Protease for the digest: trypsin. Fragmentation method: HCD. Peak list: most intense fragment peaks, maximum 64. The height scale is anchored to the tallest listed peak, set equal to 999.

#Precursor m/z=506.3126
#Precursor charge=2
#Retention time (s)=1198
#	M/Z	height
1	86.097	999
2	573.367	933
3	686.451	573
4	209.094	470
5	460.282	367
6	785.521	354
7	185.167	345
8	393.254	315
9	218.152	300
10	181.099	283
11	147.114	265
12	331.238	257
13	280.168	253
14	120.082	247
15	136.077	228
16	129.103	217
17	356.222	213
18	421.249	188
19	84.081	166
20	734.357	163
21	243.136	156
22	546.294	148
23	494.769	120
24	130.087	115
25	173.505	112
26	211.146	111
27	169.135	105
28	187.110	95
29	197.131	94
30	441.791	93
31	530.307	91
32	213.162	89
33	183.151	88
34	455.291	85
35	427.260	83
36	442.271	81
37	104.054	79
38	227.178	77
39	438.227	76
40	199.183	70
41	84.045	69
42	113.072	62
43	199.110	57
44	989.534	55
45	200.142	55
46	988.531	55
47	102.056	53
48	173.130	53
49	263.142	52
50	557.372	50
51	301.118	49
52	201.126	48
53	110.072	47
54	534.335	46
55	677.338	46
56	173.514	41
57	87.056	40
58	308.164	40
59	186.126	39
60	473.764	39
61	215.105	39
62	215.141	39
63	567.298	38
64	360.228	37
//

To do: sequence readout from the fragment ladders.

Neutral mass 1010.611 Da (precursor m/z 506.3126, 2+).

y ladder (C-terminus first), start = water + proton (19.018):
y1 147.114: +128.096 = K
y2 218.152: +71.038 = A
y3 331.238: +113.086 = L/I
y4 460.282: +129.044 = E
y5 573.367: +113.085 = L/I
y6 686.451: +113.084 = L/I
y7 785.521: +99.070 = V
MH+ minus the last y ion: 226.10 = a gap consistent with E + P

Reading, N- to C-terminus: [226.10 Da]VLLELAK (unresolved stretches are given as masses). Read L as L or I.

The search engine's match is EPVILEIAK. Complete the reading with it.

EP weighs 226.095, for the gap of 226.10.
Calculated mass 1010.601 Da; observed 1010.611 Da.

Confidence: 0.99
Peak assignments: 84.045 (imm(E-H2O)); 84.081 (imm(K-NH3)); 86.097 (imm(L/I)); 102.056 (a1); 129.103 (y1-H2O); 130.087 (y1-NH3); 147.114 (y1); 169.135 (internal-PV-CO); 185.167 (internal-VI-CO); 197.131 (internal-PV); 199.110 (a2); 199.183 (internal-IL-CO); 200.142 (y2-H2O); 201.126 (y2-NH3); 209.094 (b2-H2O); 213.162 (internal-VI); 215.141 (internal-LE-CO); 218.152 (y2); 227.178 (internal-IL); 243.136 (internal-LE); 308.164 (b3-H2O); 331.238 (y3); 356.222 (internal-ILE); 421.249 (b4-H2O); 427.260 (internal-LEIA); 441.791 (y8++); 442.271 (y4-H2O); 455.291 (internal-VILE); 460.282 (y4); 534.335 (b5-H2O); 573.367 (y5); 686.451 (y6); 785.521 (y7)